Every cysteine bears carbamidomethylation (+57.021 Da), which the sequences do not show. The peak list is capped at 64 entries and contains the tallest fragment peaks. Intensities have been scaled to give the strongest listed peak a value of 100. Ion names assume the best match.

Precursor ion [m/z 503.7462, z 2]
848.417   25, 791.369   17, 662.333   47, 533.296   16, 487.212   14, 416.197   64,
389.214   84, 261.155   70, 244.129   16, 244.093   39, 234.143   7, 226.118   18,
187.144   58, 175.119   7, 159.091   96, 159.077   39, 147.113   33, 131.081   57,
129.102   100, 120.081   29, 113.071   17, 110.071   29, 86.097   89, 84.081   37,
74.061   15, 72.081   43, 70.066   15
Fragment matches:
147.113  y1
234.143  y2
533.296  y5
662.333  y6
848.417  y7
159.077  b2
129.102  y1-H2O
416.197  y7-NH3²⁺
131.081  a2
74.061  T immonium
84.081  K-NH3 immonium
86.097  L/I immonium
159.091  W immonium
Likeliest peptide: GTWEDLASK (99%)
Modified residues: none | Chemical formula: C44H67N11O16 | Precursor error: +1.1 ppm | Bonds covered: 5 of 8 | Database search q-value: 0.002 | Organism: Pseudomonas putida | Order taken from the database: G1-T2, D5-A7

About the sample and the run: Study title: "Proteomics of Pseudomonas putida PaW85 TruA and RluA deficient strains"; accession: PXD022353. The sample under study is from Pseudomonas putida KT2440. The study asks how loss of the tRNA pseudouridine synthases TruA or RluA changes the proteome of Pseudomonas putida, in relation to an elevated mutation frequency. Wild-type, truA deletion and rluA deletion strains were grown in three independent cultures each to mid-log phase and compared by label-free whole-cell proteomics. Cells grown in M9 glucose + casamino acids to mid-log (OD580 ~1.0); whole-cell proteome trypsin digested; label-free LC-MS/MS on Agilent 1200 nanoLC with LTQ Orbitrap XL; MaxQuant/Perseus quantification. Experimental condition: strain: PaW85 (KT2440 isogenic); material: whole cells; genotype: rluA deletion; medium: M9 glucose + casamino acids; time: mid-log phase. The peptides come from proteins digested with trypsin. Tandem mass spectra were obtained on LTQ Orbitrap XL.